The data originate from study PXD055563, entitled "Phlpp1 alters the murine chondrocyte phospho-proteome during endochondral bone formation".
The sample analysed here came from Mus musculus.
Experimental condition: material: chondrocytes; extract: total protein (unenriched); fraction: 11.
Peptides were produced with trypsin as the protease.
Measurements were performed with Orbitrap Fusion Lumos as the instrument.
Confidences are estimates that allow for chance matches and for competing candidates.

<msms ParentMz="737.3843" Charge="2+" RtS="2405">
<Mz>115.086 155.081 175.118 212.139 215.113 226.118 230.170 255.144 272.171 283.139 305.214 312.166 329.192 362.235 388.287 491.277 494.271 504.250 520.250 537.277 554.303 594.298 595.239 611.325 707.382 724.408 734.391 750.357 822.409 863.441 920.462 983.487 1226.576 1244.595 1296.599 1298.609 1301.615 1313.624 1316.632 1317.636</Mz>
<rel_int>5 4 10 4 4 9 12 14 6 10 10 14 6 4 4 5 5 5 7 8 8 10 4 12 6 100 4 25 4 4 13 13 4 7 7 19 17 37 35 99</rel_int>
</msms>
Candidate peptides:
1) [TMTpro]-GESGDLGPQGPR, secure
Molecular formula: C55[13C]7H101N17[15N]2O22; Calculated mass: 1472.7544 Da; Explained intensity: 51%; Bonds covered: 8 of 11; Species: Mus musculus
Peak assignments:
m/z 155.081: internal GP
m/z 175.118: y1+
m/z 226.118: internal PQ
m/z 255.144: y2-NH3+
m/z 272.171: y2+
m/z 283.139: internal GPQ
m/z 305.214: tag ion
m/z 312.166: y3-NH3+
m/z 329.192: y3+
m/z 362.235: b1+
m/z 491.277: b2+
m/z 537.277: y5-NH3+
m/z 554.303: y5+
m/z 594.298: y6-NH3+
m/z 611.325: y6+
m/z 707.382: y7-NH3+
m/z 724.408: y7+
m/z 750.357: b5+
m/z 822.409: y8-NH3+
m/z 863.441: b6+
m/z 920.462: b7+
m/z 983.487: y10+